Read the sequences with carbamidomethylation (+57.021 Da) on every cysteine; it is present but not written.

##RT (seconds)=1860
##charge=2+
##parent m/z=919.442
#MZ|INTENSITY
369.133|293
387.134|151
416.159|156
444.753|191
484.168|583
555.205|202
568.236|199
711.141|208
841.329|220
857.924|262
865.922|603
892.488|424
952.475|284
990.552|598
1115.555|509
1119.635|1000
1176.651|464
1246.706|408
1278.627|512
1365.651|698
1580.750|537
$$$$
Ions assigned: y9 = 952.48, y10 = 1115.56, y11 = 1278.63, y12 = 1365.65, y15 = 1580.75
Rank 1: SGISGASYYTGTFSAVNR
Certainty: strong
Mods: none | Matched intensity: 30% | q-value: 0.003 | Observed mass: 1836.869 Da | Termini: one end was not made by the enzyme | Residues whose order the peaks leave open: S1-I3, S4-A6, T10-R18

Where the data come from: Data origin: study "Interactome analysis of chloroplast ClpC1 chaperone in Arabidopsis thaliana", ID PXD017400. The biological material was derived from Arabidopsis thaliana. Conditions of this sample: material: rosette leaf, StrepTactin affinity eluate. The peptides result from digestion with trypsin. Source instrument: Q Exactive.